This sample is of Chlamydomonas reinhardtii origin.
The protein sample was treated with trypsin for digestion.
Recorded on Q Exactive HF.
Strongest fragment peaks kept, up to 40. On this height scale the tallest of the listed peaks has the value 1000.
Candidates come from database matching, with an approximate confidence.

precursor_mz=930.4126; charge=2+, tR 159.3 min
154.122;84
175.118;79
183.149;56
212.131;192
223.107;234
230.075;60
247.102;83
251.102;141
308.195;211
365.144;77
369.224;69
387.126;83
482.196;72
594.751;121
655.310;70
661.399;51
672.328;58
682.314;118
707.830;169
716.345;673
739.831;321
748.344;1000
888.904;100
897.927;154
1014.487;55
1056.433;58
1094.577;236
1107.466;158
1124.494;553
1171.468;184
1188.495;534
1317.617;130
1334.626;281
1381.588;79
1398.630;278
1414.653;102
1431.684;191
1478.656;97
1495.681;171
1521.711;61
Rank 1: SYNPPLPSIFM(+15.99)DAAANN + a sodium ion in place of a proton (+21.982 Da) (site open), possible
Observed mass: 1858.811 Da
Peak assignments: 223.107 a2; 230.075 y2-NH3; 247.102 y2; 251.102 b2; 308.195 internal-PPL; 365.144 b3; 655.310 b6-NH3; 672.328 b6; 1124.494 y11-CH4SO; 1171.468 y11-NH3; 1188.495 y11; 1334.626 y13-CH4SO; 1398.630 y13; 1431.684 y14-CH4SO; 1478.656 y14-NH3; 1495.681 y14